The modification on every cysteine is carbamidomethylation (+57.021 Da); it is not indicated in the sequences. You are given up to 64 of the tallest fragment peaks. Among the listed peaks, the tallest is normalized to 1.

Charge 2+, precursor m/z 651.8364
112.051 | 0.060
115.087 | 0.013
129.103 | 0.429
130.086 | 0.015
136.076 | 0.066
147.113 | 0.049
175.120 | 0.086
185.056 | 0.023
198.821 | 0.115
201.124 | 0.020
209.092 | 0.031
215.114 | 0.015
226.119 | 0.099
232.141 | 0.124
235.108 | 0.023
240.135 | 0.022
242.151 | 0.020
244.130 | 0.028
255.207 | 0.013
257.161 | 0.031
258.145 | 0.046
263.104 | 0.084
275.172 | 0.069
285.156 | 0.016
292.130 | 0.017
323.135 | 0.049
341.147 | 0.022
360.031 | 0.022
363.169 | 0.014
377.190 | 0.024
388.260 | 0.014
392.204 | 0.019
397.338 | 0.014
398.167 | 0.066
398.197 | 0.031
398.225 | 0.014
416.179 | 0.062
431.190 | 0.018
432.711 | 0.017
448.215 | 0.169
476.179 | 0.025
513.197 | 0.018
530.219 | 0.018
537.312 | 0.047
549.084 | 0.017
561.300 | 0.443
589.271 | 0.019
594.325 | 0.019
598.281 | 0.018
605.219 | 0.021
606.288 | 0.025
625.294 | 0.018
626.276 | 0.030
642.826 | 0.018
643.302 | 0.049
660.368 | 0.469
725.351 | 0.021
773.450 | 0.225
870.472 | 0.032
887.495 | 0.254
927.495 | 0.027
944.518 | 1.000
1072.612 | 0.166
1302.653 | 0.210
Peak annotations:
| m/z | ion |
|---|---|
| 175.120 | y1 +R |
| 232.141 | y2 +G |
| 448.215 | y4 +SE |
| 561.300 | y5 +I |
| 660.368 | y6 +V |
| 773.450 | y7 +L |
| 887.495 | y8 +N |
| 944.518 | y9 +G |
| 1072.612 | y10 +K |
| 594.325 | y11²⁺ +D |
| 416.179 | b4 |
| 530.219 | b5 +N |
| 643.302 | b6 +L |
| 215.114 | y2-NH3 |
| 431.190 | y4-NH3 |
| 870.472 | y8-NH3 |
| 927.495 | y9-NH3 |
| 341.147 | b3-H2O |
| 398.167 | b4-H2O |
| 513.197 | b5-NH3 |
| 625.294 | b6-H2O |
| 626.276 | b6-NH3 |
| 725.351 | b7-NH3 |
| 642.826 | parent-H2O²⁺ |
| 201.124 | int(IS) |
| 244.130 | int(DK) |
| 285.156 | int(GNL) |
Candidates, best first: {"DDKGNLVISEGR": 0.99}
Modifications: none; Formula: C53H91N17O21; Precursor error: +0.5 ppm; Share of listed intensity explained: 65%; Source protein: Flagellar M-ring protein (fliF, A0A0B7GQF1); Residues: 397-408; Measured neutral mass: 1301.658 Da; Residues whose order the peaks leave open: S9-E10

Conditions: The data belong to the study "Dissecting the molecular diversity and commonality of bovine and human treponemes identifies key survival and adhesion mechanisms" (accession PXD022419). Digestion was done with trypsin. The peptides were measured on Q Exactive.